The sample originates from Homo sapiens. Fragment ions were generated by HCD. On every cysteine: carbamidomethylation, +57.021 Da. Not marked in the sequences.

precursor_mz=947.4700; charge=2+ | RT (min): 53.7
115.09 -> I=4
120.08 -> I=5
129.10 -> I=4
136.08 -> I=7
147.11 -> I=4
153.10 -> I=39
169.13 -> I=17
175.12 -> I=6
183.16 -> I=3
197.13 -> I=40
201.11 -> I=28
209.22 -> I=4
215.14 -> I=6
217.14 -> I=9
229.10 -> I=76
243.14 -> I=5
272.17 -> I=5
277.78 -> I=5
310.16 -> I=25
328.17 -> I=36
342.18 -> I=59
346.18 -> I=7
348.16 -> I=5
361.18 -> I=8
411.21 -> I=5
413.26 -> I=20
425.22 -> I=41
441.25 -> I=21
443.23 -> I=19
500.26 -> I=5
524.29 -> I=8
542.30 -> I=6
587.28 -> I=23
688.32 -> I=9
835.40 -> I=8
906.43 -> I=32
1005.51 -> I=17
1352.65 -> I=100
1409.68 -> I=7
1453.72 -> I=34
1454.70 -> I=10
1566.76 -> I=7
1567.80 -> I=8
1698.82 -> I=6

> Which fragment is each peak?
120.08 [F immonium], 136.08 [Y immonium], 175.12 [y1], 197.13 [int IT-H2O], 215.14 [int IT], 310.16 [b3-H2O], 328.17 [b3], 348.16 [int PSY], 361.18 [y3], 413.26 [a4], 441.25 [b4], 524.29 [b5-H2O], 542.30 [b5], 587.28 [y5], 688.32 [y6], 835.40 [y7], 906.43 [y8], 1005.51 [y9], 1352.65 [y12], 1453.72 [y13], 1566.76 [y14]

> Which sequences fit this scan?
GNRITPSYVAFTPEGER [90%]

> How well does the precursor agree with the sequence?
The error is -6.7 ppm relative to the theoretical m/z of 947.4763.

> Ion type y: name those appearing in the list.
y1, y3, y5, y6, y7, y8, y9, y12, y13 and y14.

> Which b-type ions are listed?
b3, b4 and b5.